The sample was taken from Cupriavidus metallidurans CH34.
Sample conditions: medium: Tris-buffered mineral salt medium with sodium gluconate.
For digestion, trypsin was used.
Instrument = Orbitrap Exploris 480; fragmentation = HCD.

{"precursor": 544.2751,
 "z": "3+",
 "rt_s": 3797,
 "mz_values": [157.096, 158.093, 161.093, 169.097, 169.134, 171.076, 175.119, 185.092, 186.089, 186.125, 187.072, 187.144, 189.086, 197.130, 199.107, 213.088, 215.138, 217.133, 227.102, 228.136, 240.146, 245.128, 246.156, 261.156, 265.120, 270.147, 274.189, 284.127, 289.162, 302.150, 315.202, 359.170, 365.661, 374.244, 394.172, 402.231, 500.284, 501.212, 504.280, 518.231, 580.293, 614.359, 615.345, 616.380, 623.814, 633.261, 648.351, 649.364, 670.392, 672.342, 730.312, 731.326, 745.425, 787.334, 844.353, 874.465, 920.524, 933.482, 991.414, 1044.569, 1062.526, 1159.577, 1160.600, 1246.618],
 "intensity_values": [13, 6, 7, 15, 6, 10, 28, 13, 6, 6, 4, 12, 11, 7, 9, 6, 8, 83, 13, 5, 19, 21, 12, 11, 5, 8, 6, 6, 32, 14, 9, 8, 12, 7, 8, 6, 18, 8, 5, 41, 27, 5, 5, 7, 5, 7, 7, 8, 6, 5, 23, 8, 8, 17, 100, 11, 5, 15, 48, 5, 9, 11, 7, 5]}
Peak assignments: y1 175.12 | y10++ 580.29 | y8 933.48 | y10 1159.58 | b2 189.09 | b2-H2O 171.08 | y9 1062.53 | b3-H2O 270.15 | y6 745.43 | y5 616.38 | a2 161.09 | y1-NH3 158.09 | y11 1246.62 | y11++ 623.81 | y12++ 672.34
Ranking:
* TSVPSPEGMEAEIKR	99%
Formula: C68H115N19O25S; Calculated monoisotopic mass: 1629.8032 Da; Precursor error: +0.2 ppm; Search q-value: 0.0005; Organism: Cupriavidus metallidurans; Neutral mass: 1629.803 Da; Termini: one end was not made by the enzyme; Order taken from the database: T1-S2, G8-M9, A11-K14